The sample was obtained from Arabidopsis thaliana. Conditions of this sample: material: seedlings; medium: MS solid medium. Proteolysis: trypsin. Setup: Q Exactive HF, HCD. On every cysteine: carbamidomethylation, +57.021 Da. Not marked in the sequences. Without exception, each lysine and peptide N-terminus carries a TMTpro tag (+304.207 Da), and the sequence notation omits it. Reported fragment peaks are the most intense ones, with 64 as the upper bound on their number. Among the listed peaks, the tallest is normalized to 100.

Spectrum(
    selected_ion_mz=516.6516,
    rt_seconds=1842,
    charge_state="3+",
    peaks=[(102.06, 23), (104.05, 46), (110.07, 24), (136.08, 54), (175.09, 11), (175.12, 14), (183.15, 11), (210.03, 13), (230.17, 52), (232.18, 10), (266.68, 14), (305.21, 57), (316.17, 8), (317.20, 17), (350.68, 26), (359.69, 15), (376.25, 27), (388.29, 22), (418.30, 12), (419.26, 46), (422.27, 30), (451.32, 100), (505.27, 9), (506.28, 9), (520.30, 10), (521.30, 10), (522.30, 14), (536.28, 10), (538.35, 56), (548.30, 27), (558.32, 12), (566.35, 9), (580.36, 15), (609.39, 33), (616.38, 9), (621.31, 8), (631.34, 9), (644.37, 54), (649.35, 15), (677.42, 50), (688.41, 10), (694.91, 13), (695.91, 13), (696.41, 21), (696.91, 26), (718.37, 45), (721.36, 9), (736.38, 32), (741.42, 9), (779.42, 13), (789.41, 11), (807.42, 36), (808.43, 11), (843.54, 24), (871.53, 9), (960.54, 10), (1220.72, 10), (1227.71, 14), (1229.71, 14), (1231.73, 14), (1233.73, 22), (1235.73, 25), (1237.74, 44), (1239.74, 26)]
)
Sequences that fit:
- AREPIPEK (0.99)
Share of listed intensity explained: 26% | Bond coverage: 5 of 7 | Residues the ladder does not order: E3-I5
Ion assignments:
- 451.32: y1 +K
- 580.36: y2 +E
- 677.42: y3 +P
- 376.25: b1 +A
- 266.68: b2(2+) +R
- 871.53: b5 +EPI
- 644.37: b3-NH3
- 741.42: b4-NH3
- 843.54: a5
- 102.06: Imm-E
- 305.21: cleaved tag